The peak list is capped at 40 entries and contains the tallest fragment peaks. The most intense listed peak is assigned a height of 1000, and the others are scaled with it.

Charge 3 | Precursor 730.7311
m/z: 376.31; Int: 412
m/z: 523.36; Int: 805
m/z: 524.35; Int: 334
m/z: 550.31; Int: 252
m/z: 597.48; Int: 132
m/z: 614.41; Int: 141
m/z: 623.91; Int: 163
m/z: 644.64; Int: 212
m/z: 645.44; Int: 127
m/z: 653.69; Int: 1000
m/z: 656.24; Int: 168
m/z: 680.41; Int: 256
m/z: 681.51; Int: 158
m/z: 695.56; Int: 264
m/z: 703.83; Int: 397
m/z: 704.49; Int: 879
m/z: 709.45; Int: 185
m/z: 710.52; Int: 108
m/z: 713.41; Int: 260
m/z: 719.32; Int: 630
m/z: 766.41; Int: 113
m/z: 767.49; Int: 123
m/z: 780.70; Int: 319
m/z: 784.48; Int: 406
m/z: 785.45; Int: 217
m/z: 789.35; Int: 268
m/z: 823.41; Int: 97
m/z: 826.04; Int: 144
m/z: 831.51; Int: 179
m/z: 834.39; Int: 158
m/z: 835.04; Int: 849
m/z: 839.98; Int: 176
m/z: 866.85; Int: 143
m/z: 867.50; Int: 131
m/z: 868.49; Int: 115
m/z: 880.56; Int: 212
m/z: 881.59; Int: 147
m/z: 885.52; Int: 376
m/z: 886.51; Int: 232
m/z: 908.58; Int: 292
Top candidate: ELAQATGLTPTQVGNWFK(tmt)
Reliability: strong, 90%
Modifications: a TMT 6/10/11-plex tag on K18; Chemical formula: C97[13C]4H157N24[15N]O29; Calculated mass: 2189.1684 Da; Error: +1.4 ppm; Explained intensity: 50%; Bonds covered: 8 of 17; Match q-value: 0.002; Order not fixed by the main ion series: E1-T6, G7-L8, P10-V13
Explained peaks: 653.69 -> y9^2+, 523.36 -> y2, 376.31 -> y1, 784.48 -> b8, 703.83 -> y10^2+, 885.52 -> b9, 524.35 -> y2 isotope, 886.51 -> b9 isotope, 785.45 -> b8 isotope, 880.56 -> y5, 709.45 -> y3, 656.24 -> b13^2+, 834.39 -> b16^2+, 881.59 -> y5 isotope, 614.41 -> b6, 597.48 -> b12-H2O^2+, 867.50 -> b9-H2O, 766.41 -> b8-H2O, 710.52 -> y3 isotope, 823.41 -> y4

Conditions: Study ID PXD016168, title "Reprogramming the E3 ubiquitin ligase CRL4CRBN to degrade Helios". Sample: Homo sapiens. Recorded for this sample: run type: fraction series; strain: Jurkat; material: cells; health: T-cell acute lymphoblastic leukemia cell line; time: 4 hours; tmt channels: vehicle (DMSO) x3, ALV1 1 µM, ALV2 1 µM; fraction: 9. Enzymatic digestion was performed using trypsin. The instrument in this experiment was Orbitrap Fusion Lumos; ions were fragmented by CID. Expect fragment mass errors of up to 0.5 m/z.